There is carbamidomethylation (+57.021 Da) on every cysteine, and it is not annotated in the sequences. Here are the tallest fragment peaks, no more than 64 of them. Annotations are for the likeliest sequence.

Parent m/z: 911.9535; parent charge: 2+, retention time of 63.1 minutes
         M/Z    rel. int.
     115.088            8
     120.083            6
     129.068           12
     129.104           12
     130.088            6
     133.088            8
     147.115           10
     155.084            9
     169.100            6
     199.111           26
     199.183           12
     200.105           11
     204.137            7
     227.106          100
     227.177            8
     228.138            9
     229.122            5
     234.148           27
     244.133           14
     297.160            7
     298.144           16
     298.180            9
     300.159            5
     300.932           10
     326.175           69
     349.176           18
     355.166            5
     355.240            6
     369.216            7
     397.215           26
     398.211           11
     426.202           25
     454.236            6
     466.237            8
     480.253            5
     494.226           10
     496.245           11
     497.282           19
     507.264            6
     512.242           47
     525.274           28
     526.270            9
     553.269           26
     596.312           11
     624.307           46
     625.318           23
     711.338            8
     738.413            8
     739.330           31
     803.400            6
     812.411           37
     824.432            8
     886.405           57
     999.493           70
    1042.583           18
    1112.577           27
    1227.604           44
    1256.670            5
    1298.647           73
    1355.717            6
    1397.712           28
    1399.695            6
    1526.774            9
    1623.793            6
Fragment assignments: {"227.106": "PE internal", "1298.647": "y_12", "999.493": "y_9", "326.175": "PEV internal", "886.405": "y_8", "512.242": "PEVAD internal", "624.307": "y_6", "1227.604": "y_11", "812.411": "y_15^2", "739.330": "y_7", "1397.712": "y_13", "525.274": "b_6", "1112.577": "y_10", "234.148": "y_2", "397.215": "APEV internal", "199.111": "PE-CO internal", "553.269": "y_5", "426.202": "b_5", "497.282": "a_6", "349.176": "y_3", "298.144": "APE internal", "129.104": "y_1-H2O", "129.068": "b_2", "199.183": "IL-CO internal", "398.211": "a_5", "200.105": "b_3", "496.245": "y_4", "596.312": "b_7", "147.115": "y_1", "1526.774": "y_14", "824.432": "b_9", "711.338": "b_8", "227.177": "IL internal", "297.160": "b_4", "120.083": "F immonium", "803.400": "y_15-H2O^2", "507.264": "b_6-H2O", "1623.793": "y_15", "169.100": "AP internal", "130.088": "y_1-NH3", "300.159": "EVA internal", "355.166": "GAPE internal", "229.122": "EV internal"}
First choice: AGAPEVADILFDAGFDSK
Match confidence: good, 90%
Molecular formula: C82H123N19O28 | Monoisotopic mass: 1821.8785 Da | Mass error: +7.6 ppm | Explained intensity: 84% | Backbone bonds with an ion: 16 of 17 | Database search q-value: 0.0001 | Protein's organism: Carnobacterium divergens | Residues whose order the peaks leave open: A1-G2

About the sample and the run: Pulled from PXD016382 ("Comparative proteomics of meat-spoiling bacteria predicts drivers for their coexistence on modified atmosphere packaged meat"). Sample conditions: material: bacterial cells; medium: meat simulation medium; time: exponential growth phase. The proteins were cleaved with trypsin. Note that the data were acquired on Q Exactive HF-X with HCD fragmentation.